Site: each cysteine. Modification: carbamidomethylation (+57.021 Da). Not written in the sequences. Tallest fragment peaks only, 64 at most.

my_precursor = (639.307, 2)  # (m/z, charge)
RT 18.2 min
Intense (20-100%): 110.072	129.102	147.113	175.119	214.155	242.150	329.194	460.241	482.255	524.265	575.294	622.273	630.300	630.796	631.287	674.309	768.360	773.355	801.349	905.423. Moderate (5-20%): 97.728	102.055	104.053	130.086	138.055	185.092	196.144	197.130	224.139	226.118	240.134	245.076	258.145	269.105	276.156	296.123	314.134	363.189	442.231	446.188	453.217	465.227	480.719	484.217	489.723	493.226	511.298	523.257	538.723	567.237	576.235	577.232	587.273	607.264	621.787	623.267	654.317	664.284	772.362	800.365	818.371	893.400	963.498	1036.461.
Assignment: QLMHNGHPSEK (confidence 0.99)
Mods: none
Theoretical neutral mass: 1276.5983 Da
Share of listed intensity explained: 53%
Cleavages seen: 8 of 10
Source protein: Spectrin beta chain, non-erythrocytic 1 (Sptbn1, Q62261)
Position in protein: 914-924
Organism: Mus musculus
Measured neutral mass: 1276.599 Da
Stretches of unproven order: Q1-L2, G6-H7
Labelled peaks: 102.06: E immonium | 104.05: M immonium | 110.07: H immonium | 129.10: y1-H2O | 130.09: y1-NH3 | 147.11: y1 | 185.09: int(PS) | 214.16: a2 | 224.14: b2-H2O | 242.15: b2 | 258.15: y2-H2O | 269.11: int(MH) | 276.16: y2 | 296.12: int(PSE-H2O) | 314.13: int(PSE) | 363.19: y3 | 442.23: y4-H2O | 446.19: int(HNGH) | 453.22: y8++ | 460.24: y4 | 493.23: b4-NH3 | 607.26: b5-NH3 | 630.30: prec-H2O++ | 630.80: prec-NH3++ | 654.32: y6 | 664.28: b6-NH3 | 768.36: y7 | 800.37: b7-H2O | 801.35: b7-NH3 | 818.37: b7 | 905.42: y8 | 1036.46: y9

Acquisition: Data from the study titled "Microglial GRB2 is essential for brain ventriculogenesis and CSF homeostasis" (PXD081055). The sample comes from Mus musculus. Conditions of this sample: material: whole brain; genotype: microglia-specific Grb2 knockout (Cx3cr1-Cre Grb2 fl/fl); health: hydrocephalus. Peptides were produced with trypsin as the protease. The fragmentation method was HCD, and the measurements were made on Q Exactive Plus.